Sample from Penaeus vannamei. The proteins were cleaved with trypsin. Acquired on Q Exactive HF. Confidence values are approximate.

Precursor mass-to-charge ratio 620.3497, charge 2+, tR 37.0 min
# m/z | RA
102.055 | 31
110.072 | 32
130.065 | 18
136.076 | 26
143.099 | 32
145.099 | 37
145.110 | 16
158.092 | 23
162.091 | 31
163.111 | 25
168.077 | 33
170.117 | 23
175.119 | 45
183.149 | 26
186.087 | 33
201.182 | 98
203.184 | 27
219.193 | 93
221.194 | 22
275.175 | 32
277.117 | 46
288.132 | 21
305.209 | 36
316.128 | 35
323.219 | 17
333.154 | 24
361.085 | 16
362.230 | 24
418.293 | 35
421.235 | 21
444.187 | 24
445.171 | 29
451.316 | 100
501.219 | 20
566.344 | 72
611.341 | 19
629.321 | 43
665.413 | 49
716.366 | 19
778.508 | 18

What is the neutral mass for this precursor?
1238.685 Da; that is (m/z − 1.00728) times 2.

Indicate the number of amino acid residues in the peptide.
It contains 8 residues.

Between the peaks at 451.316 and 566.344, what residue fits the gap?
The step is 115.028; aspartate (D) has residue mass 115.027 and matches it.

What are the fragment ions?
102.055 is imm(E), 158.092 is a2, 168.077 is b2-18, 186.087 is b2, 305.209 is tag ion, 316.128 is b3-17, 333.154 is b3, 444.187 is b4-18, 445.171 is b4-17, 451.316 is y1, 566.344 is y2, 611.341 is precursor-18^2, 665.413 is y3, 778.508 is y4

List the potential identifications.
QGFELVDK(+304.21) (99%)